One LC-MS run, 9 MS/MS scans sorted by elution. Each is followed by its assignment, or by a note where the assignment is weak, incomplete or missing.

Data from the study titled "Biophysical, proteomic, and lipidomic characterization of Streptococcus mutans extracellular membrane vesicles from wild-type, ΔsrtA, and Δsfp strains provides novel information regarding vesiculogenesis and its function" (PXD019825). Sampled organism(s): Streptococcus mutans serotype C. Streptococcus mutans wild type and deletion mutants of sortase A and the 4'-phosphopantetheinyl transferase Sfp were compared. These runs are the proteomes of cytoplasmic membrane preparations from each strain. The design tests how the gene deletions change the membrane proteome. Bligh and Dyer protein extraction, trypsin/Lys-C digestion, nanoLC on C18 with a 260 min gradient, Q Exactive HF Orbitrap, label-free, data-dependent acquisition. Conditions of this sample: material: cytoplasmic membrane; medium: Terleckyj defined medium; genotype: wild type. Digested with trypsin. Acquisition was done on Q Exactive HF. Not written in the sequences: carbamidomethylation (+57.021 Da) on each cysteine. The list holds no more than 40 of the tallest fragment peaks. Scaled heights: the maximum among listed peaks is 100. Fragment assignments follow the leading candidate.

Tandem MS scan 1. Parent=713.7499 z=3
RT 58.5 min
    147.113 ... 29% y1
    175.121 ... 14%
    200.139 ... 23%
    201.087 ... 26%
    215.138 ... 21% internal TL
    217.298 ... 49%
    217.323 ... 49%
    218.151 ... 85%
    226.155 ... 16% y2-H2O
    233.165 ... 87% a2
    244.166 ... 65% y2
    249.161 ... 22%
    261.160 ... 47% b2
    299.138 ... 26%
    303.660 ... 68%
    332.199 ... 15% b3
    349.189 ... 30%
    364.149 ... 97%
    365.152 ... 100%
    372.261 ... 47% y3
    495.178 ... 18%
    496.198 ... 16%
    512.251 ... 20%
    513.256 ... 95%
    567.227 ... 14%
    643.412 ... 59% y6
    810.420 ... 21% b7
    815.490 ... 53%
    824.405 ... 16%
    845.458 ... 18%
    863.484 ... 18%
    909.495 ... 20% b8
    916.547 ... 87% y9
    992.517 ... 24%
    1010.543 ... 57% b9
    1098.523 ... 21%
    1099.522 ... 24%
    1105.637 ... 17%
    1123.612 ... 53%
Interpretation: FLAVNHQVTLVTTASAIKPK as its M+1 isotope 99%
Formula: C98H164N26O27; Residues the ladder does not order: F1-L2, V4-Q7, L10-V11, T12-A14, S15-I17

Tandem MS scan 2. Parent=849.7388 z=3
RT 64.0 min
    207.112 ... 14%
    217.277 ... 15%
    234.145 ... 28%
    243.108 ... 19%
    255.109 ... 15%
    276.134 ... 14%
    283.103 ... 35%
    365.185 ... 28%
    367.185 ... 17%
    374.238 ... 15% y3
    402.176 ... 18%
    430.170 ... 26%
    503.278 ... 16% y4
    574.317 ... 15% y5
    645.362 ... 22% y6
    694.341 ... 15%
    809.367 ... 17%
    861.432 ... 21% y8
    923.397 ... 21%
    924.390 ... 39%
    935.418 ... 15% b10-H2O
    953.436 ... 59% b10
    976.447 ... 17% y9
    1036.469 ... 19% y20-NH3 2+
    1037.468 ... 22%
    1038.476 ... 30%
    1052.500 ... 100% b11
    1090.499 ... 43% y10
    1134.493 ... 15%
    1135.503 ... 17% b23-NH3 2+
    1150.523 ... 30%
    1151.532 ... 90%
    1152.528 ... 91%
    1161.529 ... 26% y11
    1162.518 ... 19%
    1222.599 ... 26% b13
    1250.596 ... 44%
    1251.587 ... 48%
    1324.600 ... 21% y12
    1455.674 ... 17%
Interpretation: ATADVAHDTAVVAYANDSEAAENLK as its M+1 isotope 90%
Formula: C107H168N30O42; Residues the ladder does not order: A1-A10, V12-A13, S18-E19, N23-K25

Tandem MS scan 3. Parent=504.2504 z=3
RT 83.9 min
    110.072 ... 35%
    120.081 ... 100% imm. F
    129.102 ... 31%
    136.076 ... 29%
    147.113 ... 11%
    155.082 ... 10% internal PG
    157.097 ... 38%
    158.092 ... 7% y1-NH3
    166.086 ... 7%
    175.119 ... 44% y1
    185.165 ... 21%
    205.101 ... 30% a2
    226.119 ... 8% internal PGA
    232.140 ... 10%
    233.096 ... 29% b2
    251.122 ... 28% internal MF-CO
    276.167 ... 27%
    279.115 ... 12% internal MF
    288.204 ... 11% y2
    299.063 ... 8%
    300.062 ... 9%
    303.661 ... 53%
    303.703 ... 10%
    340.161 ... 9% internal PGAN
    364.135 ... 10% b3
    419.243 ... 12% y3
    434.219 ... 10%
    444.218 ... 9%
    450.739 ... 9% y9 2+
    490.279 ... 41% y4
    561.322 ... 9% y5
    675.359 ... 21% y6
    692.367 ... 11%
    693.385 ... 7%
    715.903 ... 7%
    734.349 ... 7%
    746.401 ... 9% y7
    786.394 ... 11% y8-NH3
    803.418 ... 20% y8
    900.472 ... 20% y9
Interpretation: TMMFVPGANAAMLR as its M+1 isotope 99%
Formula: C65H108N18O17S3; Residues the ladder does not order: T1-M2, F4-V5

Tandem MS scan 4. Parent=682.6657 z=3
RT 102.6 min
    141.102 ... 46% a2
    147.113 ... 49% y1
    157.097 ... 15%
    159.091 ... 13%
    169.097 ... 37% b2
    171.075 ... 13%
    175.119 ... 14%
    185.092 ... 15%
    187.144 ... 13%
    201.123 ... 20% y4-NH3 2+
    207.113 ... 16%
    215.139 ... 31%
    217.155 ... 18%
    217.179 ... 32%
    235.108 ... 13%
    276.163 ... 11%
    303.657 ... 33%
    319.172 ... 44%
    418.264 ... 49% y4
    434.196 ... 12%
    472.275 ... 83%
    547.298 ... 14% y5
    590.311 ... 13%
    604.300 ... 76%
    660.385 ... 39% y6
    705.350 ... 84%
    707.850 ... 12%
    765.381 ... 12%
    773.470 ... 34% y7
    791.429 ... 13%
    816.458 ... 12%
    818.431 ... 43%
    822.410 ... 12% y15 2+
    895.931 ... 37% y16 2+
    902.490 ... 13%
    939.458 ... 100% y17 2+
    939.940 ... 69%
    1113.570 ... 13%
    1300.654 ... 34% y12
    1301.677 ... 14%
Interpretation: APSFDDLSTSTEILETGIK with a sodium ion in place of a proton (+21.982 Da); the site is not settled 90%

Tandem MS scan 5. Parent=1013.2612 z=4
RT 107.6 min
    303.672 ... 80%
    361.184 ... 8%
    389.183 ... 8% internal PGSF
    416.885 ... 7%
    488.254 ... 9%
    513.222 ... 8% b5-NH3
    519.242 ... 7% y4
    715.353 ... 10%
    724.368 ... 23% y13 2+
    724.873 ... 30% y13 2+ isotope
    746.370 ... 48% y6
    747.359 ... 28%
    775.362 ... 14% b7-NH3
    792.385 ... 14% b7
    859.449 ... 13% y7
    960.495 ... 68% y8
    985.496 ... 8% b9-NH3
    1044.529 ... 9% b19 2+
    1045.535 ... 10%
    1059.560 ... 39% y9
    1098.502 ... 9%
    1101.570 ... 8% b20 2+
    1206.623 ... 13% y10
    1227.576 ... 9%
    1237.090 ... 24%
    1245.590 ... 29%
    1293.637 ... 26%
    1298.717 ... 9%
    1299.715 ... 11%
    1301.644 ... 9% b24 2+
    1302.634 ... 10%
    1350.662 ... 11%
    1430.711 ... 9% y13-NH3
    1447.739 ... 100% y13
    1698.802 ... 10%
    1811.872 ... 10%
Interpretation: QTDKGYVPILEN[Deamidated]GTRVDTVNASELPGSFVTINLDQEK as its M+1 isotope 85%; alternatively QTDKGYVPILENGTRVDTVN[Deamidated]ASELPGSFVTINLDQEK as its M+1 isotope 5%
Formula: C176H282N46O63; Residues the ladder does not order: Q1-V7, P8-V19, A21-L24, P25-S27, N32-L33, D34-K37

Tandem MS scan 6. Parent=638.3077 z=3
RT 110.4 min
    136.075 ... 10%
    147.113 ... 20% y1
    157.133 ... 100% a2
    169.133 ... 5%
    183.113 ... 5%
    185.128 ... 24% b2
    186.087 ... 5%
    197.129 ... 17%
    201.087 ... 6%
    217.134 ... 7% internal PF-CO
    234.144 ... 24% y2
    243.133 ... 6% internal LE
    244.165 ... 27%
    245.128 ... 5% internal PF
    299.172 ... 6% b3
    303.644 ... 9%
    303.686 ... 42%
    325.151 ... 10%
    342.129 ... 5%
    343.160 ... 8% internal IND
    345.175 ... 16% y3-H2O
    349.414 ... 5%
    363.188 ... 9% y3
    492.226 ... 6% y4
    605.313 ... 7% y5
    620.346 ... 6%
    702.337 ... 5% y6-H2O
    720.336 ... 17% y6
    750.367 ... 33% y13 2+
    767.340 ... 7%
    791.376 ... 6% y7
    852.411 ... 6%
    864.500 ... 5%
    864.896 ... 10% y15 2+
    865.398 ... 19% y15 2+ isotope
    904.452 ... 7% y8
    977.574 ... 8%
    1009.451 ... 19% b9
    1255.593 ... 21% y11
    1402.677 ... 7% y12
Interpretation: AINDPFSIELADLEESK plus a sodium ion in place of a proton (+21.982 Da), site not determined 90%

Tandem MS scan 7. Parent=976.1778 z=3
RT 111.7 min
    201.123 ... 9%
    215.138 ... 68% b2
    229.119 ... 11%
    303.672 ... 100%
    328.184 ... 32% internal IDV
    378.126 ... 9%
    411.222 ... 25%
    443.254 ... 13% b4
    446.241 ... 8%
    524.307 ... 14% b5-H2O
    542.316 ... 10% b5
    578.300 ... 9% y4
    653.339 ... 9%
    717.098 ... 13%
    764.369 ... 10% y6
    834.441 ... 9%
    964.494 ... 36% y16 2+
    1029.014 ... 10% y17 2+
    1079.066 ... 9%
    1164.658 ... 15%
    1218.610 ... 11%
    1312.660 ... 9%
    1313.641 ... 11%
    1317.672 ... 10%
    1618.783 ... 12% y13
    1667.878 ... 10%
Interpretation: TIIDVLDVEPVLNQEQLELADQM[Oxidation]RK as its M+1 isotope 90%
Formula: C126H213N33O44S; Residues the ladder does not order: T1-I2, I3-D4, L6-V8, P10-L12, N13-L19, A20-D21, Q22-K25

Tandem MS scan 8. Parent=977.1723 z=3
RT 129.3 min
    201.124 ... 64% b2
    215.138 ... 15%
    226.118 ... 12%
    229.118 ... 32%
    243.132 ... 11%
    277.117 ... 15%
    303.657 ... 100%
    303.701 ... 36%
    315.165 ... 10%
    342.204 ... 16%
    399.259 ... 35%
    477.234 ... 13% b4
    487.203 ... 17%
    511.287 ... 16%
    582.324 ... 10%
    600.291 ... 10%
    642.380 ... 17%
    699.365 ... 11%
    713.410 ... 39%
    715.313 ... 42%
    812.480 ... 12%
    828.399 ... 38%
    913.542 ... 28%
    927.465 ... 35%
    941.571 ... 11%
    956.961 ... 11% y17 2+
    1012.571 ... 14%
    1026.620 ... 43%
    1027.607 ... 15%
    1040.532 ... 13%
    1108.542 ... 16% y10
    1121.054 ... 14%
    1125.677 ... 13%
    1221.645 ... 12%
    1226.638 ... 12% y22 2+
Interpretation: SLFELVTLLVDNANKYCDDKGTVSVK as its M+1 isotope 55%

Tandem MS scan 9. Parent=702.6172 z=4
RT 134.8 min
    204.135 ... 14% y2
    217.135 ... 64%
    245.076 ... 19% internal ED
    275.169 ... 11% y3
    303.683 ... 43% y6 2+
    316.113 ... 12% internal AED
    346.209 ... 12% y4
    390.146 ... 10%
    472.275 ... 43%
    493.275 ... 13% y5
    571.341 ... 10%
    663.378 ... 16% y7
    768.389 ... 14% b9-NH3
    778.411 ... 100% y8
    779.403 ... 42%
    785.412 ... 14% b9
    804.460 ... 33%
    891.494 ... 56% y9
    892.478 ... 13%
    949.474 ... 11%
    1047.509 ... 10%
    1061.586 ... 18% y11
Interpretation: VINSGATAAYVAEDELAAGLLN[Deamidated]GLFAAGK 90%
Formula: C125H199N31O42; Residues the ladder does not order: V1-A9, Y10-A18, G19-L20, G28-K29